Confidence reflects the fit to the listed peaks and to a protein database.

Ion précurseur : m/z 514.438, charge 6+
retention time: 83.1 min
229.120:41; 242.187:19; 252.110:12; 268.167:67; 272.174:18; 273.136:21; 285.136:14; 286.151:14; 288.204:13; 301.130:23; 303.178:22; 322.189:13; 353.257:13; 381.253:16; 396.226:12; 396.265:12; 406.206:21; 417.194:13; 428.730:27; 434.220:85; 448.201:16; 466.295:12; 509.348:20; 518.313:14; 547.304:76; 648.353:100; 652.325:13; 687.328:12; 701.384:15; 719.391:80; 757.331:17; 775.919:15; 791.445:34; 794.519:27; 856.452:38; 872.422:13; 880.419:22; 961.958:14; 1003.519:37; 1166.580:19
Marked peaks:
303.178	y2 +NR[Methyl]
434.220	y3 +M
547.304	y4 +L
648.353	y5 +T
719.391	y6 +A
856.452	y7 +H
428.730	y7++
1003.519	y8 +F
1166.580	y9 +Y
652.325	y10++ +H
880.419	y15++
961.958	y16++ +Y
687.328	y17+++ +H
229.120	b2 +DI
417.194	y3-NH3
701.384	y6-H2O
242.187	int. IK
252.110	int. NH
268.167	int. PVA
273.136	int. HY-CO
285.136	int. FH
301.130	int. HY
322.189	int. AIH
381.253	int. PVAI
396.265	int. KPVA
448.201	int. HYF
518.313	int. PVAIH
Peptide candidates:
#1 DIATIKPVAIHYGEGVNHYFHATLMNR[Methyl] (confidence 0.85)
Modifications: methylation on R27
Protein's organism: Kuenenia stuttgartiensis
Order not shown by the fragments: D1-I2, A3-I10, G13-N17, N26-R27

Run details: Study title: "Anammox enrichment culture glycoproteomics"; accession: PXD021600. The study's record names Candidatus Kuenenia stuttgartensis and Candidatus Brocadia sapporoensis. Experimental condition: material: enrichment culture biomass. Protease for the digest: trypsin. The measurements used Q Exactive as the mass spectrometer and HCD for fragmentation.